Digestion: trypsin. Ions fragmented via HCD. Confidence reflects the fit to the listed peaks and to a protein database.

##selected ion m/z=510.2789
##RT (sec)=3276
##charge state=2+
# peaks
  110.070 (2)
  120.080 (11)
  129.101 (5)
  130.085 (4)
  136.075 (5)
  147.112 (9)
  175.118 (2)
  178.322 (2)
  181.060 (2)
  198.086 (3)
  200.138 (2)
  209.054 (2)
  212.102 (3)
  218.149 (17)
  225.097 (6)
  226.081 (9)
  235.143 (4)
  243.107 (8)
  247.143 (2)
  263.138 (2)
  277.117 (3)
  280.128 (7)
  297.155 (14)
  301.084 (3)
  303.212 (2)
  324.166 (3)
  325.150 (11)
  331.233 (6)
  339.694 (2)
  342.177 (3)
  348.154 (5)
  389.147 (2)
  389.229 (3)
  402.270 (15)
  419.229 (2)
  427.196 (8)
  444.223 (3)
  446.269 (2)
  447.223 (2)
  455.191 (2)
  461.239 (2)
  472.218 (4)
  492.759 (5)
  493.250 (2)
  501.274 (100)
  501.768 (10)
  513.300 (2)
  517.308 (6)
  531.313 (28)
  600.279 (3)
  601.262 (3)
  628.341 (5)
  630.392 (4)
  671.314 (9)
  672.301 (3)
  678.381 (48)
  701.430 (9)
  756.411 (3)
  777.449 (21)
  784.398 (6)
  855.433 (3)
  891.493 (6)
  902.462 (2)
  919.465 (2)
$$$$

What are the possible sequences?
QNVFEAIAK
Chance of being right: 0.99

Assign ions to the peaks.
* 120.080 = imm(F)
* 129.101 = y1-H2O
* 130.085 = y1-NH3
* 147.112 = y1
* 200.138 = y2-H2O
* 218.149 = y2
* 225.097 = b2-H2O
* 226.081 = b2-NH3
* 243.107 = b2
* 247.143 = int. VF
* 277.117 = int. FE
* 324.166 = b3-H2O
* 325.150 = b3-NH3
* 331.233 = y3
* 339.694 = y6++
* 342.177 = b3
* 348.154 = int. FEA
* 389.229 = y7++
* 402.270 = y4
* 447.223 = int. VFEA
* 461.239 = int. FEAI
* 472.218 = b4-NH3
* 501.274 = p-H2O++
* 501.768 = p-NH3++
* 513.300 = y5-H2O
* 531.313 = y5
* 600.279 = b5-H2O
* 601.262 = b5-NH3
* 671.314 = b6-H2O
* 672.301 = b6-NH3
* 678.381 = y6
* 777.449 = y7
* 784.398 = b7-H2O
* 855.433 = b8-H2O
* 891.493 = y8

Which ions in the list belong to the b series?
b2 and b3.

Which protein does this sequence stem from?
Rho GTPase activation protein domain containing protein (Rt10032_c07g3085, A0A511KFB5, Rhodotorula toruloides), residues 242 to 250 (shared; other genes: 3).

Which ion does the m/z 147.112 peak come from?
The peak at m/z 147.112 is assigned to y1, which represents the last residue (K), charge 1+.

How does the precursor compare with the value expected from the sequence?
The calculated m/z is 510.2796, so the error is -1.5 ppm.